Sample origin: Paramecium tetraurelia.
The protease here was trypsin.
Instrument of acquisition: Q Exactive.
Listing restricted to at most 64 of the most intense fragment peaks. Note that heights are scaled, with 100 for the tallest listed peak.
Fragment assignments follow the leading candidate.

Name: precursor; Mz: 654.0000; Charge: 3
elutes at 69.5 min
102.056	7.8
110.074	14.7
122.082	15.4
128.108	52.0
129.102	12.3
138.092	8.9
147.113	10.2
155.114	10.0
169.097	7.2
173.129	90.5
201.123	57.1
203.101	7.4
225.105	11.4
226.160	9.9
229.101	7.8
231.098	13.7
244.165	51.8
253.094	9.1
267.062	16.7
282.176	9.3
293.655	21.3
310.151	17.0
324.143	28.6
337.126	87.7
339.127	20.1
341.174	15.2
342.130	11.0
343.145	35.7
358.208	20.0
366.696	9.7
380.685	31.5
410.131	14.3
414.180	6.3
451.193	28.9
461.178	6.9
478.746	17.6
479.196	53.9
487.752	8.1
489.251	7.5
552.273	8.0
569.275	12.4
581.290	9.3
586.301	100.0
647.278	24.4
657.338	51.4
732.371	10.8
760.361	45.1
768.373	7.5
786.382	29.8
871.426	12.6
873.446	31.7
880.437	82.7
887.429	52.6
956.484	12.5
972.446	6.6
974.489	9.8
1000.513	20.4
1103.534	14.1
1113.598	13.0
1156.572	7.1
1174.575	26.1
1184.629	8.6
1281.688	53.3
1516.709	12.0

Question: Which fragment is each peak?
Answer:
102.056	immonium E
129.102	y1-H2O
147.113	y1
169.097	int PA
173.129	a2
201.123	b2
203.101	int TE-CO
229.101	int PM
231.098	int TE
244.165	y2
253.094	int DH
293.655	y5++
342.130	int PED
343.145	int PMN
358.208	y3
414.180	int APMN
489.251	y4
569.275	y5-NH3
586.301	y5
647.278	int PEDHPA
657.338	y6
768.373	y7-H2O
786.382	y7
871.426	y16-H2O++
880.437	y16++
887.429	y8
1000.513	y9
1113.598	y10
1184.629	y11
1281.688	y12

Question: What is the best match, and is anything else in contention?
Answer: VTPEDHPALLTEAPMNPK [99%]

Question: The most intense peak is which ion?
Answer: m/z 586.301 is labelled y5, which refers to the last 5 residues (PMNPK), charge 1+.

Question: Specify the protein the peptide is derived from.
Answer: Actin 1 isoform 1 (act1-1, Q867E9), residues 96 to 113; number of other genes with the same peptide: 1.

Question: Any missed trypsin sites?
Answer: No site was missed.

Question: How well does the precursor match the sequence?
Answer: Calculation gives m/z 653.9997, hence an error of +0.5 ppm.